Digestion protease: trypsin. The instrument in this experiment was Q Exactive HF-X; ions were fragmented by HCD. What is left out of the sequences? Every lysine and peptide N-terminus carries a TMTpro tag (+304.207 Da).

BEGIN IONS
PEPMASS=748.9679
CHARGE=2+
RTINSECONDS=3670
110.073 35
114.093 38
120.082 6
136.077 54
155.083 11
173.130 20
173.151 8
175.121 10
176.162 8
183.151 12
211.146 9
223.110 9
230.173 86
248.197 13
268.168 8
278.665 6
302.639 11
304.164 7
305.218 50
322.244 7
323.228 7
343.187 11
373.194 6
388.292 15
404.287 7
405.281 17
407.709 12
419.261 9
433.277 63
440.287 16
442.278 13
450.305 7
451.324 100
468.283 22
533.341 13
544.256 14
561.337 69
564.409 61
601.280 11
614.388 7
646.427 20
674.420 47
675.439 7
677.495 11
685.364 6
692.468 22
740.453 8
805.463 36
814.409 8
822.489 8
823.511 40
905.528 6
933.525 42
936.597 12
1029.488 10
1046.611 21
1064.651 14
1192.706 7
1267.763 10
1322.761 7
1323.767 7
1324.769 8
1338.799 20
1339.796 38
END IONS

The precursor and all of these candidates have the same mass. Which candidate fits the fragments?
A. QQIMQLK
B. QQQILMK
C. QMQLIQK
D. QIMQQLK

Which one? A, QQIMQLK. Matched b and y fragment ions: 12 for A, 6 for B, 6 for C and 8 for D.

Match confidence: 98%
Assignments: 451.324 is y1+; 564.409 is y2+; 692.468 is y3+; 823.511 is y4+; 936.597 is y5+; 1064.651 is y6+; 433.277 is b1+; 561.337 is b2+; 674.420 is b3+; 805.463 is b4+; 933.525 is b5+; 1046.611 is b6+; 675.439 is y3-NH3+; 405.281 is a1+; 533.341 is a2+; 646.427 is a3+; 905.528 is a5+; 740.453 is p-NH3++; 373.194 is int(QIM); 305.218 is tag ion